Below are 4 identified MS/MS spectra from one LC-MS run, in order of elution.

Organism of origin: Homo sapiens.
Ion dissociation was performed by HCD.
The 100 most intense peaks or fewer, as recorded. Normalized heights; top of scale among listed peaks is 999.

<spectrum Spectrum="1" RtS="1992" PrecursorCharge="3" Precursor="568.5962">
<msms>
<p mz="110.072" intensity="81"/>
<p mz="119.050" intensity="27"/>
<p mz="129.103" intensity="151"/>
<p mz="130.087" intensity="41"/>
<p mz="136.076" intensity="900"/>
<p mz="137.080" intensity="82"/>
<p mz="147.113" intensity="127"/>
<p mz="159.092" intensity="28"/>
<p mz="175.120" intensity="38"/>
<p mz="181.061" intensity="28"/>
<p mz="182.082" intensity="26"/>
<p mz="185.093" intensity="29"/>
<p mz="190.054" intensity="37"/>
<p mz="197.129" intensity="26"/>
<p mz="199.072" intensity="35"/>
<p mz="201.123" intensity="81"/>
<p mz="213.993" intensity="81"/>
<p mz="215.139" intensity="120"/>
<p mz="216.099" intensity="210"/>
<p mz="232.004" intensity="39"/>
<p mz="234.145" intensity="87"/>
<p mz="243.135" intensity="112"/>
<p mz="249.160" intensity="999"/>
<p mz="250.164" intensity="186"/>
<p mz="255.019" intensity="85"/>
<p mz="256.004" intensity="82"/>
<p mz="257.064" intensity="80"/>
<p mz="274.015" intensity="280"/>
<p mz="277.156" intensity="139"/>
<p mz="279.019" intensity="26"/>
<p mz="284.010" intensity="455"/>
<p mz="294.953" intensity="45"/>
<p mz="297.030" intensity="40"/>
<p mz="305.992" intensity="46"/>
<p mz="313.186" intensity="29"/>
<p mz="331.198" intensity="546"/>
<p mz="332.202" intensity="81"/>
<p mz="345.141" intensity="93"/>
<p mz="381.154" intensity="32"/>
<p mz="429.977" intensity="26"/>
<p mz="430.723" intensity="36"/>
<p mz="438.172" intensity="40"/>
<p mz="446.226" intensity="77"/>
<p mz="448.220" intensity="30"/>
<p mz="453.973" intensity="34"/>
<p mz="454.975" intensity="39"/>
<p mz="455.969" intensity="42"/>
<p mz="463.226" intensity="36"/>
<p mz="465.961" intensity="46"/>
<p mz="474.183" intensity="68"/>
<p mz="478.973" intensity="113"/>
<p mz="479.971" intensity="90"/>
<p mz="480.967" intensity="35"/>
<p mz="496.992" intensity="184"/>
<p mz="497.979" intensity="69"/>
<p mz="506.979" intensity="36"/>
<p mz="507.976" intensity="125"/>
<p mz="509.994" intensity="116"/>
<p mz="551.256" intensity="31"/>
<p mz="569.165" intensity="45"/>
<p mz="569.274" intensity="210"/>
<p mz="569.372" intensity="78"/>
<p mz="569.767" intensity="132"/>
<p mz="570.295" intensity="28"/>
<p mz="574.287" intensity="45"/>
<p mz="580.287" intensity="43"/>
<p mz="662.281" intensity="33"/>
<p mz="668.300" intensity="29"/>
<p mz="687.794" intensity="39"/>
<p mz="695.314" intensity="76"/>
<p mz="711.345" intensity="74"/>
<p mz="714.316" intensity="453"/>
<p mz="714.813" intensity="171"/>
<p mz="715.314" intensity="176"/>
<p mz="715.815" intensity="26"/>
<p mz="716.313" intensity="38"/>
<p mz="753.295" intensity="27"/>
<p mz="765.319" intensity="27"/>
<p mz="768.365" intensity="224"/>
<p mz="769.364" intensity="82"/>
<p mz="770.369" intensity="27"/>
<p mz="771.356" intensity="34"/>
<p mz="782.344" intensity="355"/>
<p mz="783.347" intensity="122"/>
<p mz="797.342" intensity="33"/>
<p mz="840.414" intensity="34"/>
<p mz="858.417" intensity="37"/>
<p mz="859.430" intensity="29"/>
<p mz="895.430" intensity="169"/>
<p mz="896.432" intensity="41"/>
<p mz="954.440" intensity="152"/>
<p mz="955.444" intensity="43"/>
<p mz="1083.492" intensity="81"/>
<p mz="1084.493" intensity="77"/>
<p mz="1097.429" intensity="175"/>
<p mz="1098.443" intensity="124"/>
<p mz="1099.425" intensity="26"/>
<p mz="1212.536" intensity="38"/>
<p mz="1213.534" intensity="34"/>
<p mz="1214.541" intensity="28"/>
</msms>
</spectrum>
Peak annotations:
147.113,y1
234.145,y2
331.198,y3
446.226,y4
574.287,y5
711.345,y6
768.365,y7
954.440,y8
1083.492,y9
1212.536,y10
714.316,y12(2+)
277.156,b2
129.103,y1-H2O
130.087,y1-NH3
313.186,y3-H2O
662.281,y11-NH3(2+)
249.160,a2
185.093,internal-PS
201.123,internal-IS
216.099,internal-SQ
345.141,internal-SQE
381.154,internal-HQD
438.172,internal-GHQD
474.183,internal-SQEE
110.072,immonium H
136.076,immonium Y
159.092,immonium W
137.080,immonium Y isotope
250.164,a2 isotope
332.202,y3 isotope
714.813,y12(2+) isotope
715.314,y12(2+) 2nd isotope
715.815,y12(2+) 3rd isotope
769.364,y7 isotope
770.369,y7 2nd isotope
955.444,y8 isotope
1084.493,y9 isotope
1213.534,y10 isotope
1214.541,y10 2nd isotope
Assignment: YISQEEWGHQDPSK, very high
Chemical formula: C75H106N20O26; Calculated monoisotopic mass: 1702.7587 Da; Backbone bonds with an ion: 11 of 13; From protein: Zinc finger protein 263 (ZNF263, O14978)

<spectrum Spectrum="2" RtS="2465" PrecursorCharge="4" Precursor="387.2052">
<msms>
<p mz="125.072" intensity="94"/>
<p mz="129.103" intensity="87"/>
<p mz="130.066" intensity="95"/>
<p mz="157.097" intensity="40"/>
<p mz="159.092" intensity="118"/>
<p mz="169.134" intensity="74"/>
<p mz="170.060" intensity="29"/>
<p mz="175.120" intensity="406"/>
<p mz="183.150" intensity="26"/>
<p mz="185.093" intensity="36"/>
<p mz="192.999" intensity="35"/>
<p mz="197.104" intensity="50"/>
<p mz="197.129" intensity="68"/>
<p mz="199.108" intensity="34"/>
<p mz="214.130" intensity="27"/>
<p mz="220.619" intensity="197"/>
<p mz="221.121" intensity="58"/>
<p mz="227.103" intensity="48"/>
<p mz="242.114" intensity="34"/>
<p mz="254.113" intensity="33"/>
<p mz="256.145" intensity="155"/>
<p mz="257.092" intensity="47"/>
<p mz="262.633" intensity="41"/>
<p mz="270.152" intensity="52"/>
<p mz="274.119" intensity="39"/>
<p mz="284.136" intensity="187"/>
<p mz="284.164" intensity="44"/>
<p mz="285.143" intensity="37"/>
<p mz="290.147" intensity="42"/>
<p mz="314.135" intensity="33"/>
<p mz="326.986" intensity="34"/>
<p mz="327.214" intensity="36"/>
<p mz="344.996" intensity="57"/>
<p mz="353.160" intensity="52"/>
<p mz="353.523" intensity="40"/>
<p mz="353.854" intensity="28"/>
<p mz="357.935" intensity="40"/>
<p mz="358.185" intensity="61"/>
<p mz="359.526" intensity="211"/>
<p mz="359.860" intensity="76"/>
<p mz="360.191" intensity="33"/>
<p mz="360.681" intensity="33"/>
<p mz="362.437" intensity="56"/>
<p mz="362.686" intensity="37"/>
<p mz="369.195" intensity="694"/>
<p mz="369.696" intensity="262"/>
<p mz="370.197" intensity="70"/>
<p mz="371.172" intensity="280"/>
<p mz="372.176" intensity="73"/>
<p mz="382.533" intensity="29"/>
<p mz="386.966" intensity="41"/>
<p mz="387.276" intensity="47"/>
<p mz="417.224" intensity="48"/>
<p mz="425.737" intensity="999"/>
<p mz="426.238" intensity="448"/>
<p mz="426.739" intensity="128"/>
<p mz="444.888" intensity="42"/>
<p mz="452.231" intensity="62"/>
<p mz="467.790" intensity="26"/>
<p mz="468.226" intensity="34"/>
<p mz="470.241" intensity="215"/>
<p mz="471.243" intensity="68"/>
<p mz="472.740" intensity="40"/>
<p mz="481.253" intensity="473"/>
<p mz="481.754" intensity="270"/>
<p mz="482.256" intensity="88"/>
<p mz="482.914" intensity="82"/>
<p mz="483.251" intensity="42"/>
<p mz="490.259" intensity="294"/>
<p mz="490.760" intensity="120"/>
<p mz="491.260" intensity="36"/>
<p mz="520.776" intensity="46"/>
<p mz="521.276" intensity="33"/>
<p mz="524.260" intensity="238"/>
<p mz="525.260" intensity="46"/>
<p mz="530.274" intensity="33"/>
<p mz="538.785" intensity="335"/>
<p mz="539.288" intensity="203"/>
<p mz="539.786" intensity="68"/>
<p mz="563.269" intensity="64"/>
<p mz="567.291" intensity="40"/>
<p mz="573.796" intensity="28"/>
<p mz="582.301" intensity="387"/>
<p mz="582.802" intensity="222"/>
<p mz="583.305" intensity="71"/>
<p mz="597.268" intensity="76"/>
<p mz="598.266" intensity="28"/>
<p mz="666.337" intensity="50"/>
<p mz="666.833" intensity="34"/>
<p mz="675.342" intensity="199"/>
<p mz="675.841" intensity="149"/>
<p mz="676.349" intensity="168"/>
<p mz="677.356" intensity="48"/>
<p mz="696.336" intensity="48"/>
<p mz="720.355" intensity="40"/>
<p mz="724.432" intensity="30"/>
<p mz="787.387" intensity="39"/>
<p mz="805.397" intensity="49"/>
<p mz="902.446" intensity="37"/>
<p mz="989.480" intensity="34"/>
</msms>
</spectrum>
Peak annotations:
175.120,y1
290.147,y2
524.260,y4
262.633,y4(2+)
369.195,y6(2+)
425.737,y7(2+)
284.164,y7(3+)
490.259,y8(2+)
538.785,y9(2+)
359.526,y9(3+)
582.301,y10(2+)
675.342,y11(2+)
482.914,y12(3+)
362.437,y12(4+)
197.129,b2
470.241,b4
567.291,b5
696.336,b6
720.355,y6-NH3
360.681,y6-NH3(2+)
417.224,y7-NH3(2+)
481.253,y8-H2O(2+)
530.274,y9-NH3(2+)
666.337,y11-H2O(2+)
452.231,b4-H2O
169.134,a2
157.097,internal-SP-CO
185.093,internal-SP
199.108,internal-PE-CO
214.130,internal-GR
227.103,internal-PE
274.119,internal-WS
314.135,internal-SPE
327.214,internal-LGR
353.160,internal-PWS-H2O
371.172,internal-PWS
468.226,internal-PWSP
597.268,internal-PWSPE
159.092,immonium W
359.860,y9(3+) isotope
360.191,y9(3+) 2nd isotope
362.686,y12(4+) isotope
369.696,y6(2+) isotope
370.197,y6(2+) 2nd isotope
372.176,internal-PWS isotope
426.238,y7(2+) isotope
426.739,y7(2+) 2nd isotope
471.243,b4 isotope
481.754,y8-H2O(2+) isotope
482.256,y8-H2O(2+) 2nd isotope
483.251,y12(3+) isotope
490.760,y8(2+) isotope
491.260,y8(2+) 2nd isotope
525.260,y4 isotope
539.288,y9(2+) isotope
539.786,y9(2+) 2nd isotope
582.802,y10(2+) isotope
583.305,y10(2+) 2nd isotope
598.266,internal-PWSPE isotope
666.833,y11-H2O(2+) isotope
675.841,y11(2+) isotope
Assignment: VPWSPELGRPHDR, very high
Chemical formula: C69H104N22O19; Calculated monoisotopic mass: 1544.7848 Da; Backbone bonds with an ion: 10 of 12; From protein: Zinc finger protein 263 (ZNF263, O14978)

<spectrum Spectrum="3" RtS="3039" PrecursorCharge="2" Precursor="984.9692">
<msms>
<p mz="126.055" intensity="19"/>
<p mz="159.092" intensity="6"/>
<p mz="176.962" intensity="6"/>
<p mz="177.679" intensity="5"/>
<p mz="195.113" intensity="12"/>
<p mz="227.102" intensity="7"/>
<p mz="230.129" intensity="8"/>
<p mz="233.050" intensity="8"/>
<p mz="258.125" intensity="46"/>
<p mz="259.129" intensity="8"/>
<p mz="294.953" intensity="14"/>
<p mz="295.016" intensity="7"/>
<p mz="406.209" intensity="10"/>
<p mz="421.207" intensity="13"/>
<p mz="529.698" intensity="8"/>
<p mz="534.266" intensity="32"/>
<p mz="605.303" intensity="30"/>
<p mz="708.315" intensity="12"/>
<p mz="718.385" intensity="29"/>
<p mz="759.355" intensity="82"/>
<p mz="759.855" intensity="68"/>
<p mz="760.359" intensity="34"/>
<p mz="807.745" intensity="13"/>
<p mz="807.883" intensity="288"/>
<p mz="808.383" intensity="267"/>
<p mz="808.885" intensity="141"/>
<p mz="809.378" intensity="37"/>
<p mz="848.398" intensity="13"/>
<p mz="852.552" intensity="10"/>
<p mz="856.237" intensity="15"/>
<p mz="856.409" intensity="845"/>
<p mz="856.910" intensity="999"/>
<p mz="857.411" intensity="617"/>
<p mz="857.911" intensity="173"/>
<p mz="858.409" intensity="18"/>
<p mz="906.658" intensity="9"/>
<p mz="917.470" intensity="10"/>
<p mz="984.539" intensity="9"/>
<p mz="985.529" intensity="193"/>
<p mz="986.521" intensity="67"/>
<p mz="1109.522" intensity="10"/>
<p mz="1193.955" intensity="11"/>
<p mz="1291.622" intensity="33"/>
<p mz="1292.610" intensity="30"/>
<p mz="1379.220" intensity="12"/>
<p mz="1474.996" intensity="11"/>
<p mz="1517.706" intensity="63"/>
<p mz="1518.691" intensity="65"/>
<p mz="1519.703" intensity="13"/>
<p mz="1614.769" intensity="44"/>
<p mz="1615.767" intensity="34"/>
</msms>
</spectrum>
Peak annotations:
406.209,y4
534.266,y6
605.303,y7
718.385,y8
1291.622,y14
1517.706,y16
759.355,y16(2+)
1614.769,y17
807.883,y17(2+)
856.409,y18(2+)
258.125,b2
230.129,a2
195.113,internal-PP
227.102,internal-PE
421.207,internal-PPPE
159.092,immonium W
259.129,b2 isotope
759.855,y16(2+) isotope
760.359,y16(2+) 2nd isotope
808.383,y17(2+) isotope
808.885,y17(2+) 2nd isotope
856.910,y18(2+) isotope
857.411,y18(2+) 2nd isotope
857.911,y18(2+) 3rd isotope
1615.767,y17 isotope
Assignment: WAPPPEGGMEQALAGASSGR, high
Chemical formula: C84H129N25O28S; Calculated monoisotopic mass: 1967.9160 Da; Backbone bonds with an ion: 8 of 19; From protein: Zinc finger protein 263 (ZNF263, O14978)

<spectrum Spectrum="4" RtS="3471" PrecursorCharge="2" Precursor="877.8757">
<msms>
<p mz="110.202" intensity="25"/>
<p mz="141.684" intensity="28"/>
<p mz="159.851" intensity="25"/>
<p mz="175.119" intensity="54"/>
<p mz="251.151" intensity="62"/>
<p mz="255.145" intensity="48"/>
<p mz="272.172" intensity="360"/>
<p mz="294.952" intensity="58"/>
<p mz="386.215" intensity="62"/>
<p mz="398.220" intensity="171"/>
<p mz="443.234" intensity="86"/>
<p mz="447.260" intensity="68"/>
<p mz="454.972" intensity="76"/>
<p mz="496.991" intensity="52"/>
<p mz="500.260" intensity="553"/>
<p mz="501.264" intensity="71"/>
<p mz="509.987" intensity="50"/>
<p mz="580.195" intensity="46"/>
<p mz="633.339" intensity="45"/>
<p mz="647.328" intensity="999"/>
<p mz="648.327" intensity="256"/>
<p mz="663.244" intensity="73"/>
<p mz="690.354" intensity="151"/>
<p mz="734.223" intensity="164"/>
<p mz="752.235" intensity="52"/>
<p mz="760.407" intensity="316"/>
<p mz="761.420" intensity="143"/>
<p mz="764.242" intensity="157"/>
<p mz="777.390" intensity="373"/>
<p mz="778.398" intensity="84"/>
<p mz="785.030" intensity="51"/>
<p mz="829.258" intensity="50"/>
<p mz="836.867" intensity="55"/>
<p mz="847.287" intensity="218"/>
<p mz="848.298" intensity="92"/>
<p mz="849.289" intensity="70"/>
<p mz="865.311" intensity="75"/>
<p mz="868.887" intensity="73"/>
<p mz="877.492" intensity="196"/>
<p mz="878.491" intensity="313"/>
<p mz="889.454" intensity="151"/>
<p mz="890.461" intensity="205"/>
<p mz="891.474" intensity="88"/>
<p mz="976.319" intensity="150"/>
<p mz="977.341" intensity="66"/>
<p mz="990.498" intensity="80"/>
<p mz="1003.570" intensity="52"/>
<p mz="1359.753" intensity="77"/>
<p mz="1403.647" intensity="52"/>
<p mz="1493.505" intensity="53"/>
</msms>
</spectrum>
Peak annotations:
175.119,y1
272.172,y2
386.215,y3
443.234,y4
500.260,y5
647.328,y6
760.407,y7
889.454,y8
990.498,y9
255.145,y2-NH3
1403.647,y13-H2O
501.264,y5 isotope
648.327,y6 isotope
Assignment: [Acetyl]-C[Carbamidomethyl]MGVDC[Carbamidomethyl]TEIFGGNPR, very high
Chemical formula: C71H111N21O25S3; Calculated monoisotopic mass: 1753.7222 Da; Backbone bonds with an ion: 9 of 14; From protein: Zinc finger protein 263 (ZNF263, O14978)